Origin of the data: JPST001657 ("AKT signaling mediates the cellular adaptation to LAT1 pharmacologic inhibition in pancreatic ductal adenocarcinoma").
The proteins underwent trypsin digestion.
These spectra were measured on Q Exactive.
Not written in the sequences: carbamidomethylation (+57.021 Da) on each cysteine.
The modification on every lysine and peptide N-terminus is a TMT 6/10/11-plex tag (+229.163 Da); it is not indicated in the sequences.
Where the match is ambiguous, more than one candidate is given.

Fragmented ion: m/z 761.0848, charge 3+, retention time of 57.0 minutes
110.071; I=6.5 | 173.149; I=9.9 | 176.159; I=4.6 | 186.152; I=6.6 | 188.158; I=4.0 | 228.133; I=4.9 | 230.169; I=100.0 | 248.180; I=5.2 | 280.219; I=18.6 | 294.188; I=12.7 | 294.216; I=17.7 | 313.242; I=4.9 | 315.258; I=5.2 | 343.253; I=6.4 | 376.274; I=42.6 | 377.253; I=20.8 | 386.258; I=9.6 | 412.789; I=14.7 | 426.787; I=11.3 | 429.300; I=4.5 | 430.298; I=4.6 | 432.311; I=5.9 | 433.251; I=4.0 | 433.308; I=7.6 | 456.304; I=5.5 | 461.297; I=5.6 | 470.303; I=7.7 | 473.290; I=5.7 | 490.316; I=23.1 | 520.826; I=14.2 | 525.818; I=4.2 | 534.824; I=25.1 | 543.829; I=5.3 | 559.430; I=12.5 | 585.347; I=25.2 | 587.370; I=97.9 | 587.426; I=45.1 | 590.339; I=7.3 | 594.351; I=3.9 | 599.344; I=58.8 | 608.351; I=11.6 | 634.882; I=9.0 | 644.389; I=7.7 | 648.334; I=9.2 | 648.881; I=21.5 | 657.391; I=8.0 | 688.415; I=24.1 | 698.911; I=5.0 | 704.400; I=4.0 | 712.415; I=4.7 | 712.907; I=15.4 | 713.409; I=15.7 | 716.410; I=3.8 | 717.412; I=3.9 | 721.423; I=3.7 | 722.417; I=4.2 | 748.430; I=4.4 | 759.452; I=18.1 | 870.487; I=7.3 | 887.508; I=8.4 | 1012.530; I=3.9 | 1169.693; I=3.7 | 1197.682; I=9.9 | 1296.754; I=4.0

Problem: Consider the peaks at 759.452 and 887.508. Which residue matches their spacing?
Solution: The step is 128.056; glutamine (Q) has residue mass 128.059 and matches it.

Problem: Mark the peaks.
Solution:
230.169 → cleaved tag
587.370 → y3+
599.344 → b7-H3PO4++
587.426 → b1+
376.274 → y1+
534.824 → b6-H3PO4++
688.415 → y4+
490.316 → y2+
648.881 → b8-H3PO4++
377.253 → b3-H3PO4++
759.452 → y5+
294.216 → b1++
713.409 → b9-H3PO4++ isotope
712.907 → b9-H3PO4++
294.188 → y3++
559.430 → a1+
426.787 → b4-H3PO4++
1197.682 → b7-H3PO4+
648.334 → b7++
887.508 → y6+
470.303 → b5-H3PO4++
870.487 → y6-NH3+
473.290 → y2-NH3+
228.133 → int VQ
748.430 → b10-H3PO4++
1296.754 → b8-H3PO4+

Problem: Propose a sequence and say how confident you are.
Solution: KPS(ph)VSEEVQATPNK (highly likely, 90%); KPSVS(ph)EEVQATPNK (less likely, 5%)

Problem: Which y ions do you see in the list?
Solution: y1, y2, y3, y4, y5 and y6.

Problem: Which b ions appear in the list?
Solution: b1 and b7.

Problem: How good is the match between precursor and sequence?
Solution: Theory gives m/z 761.0851; the error is then -0.4 ppm.

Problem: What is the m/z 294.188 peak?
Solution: At m/z 294.188 the ion is y3++, which denotes the last 3 residues (PNK), charge 2+.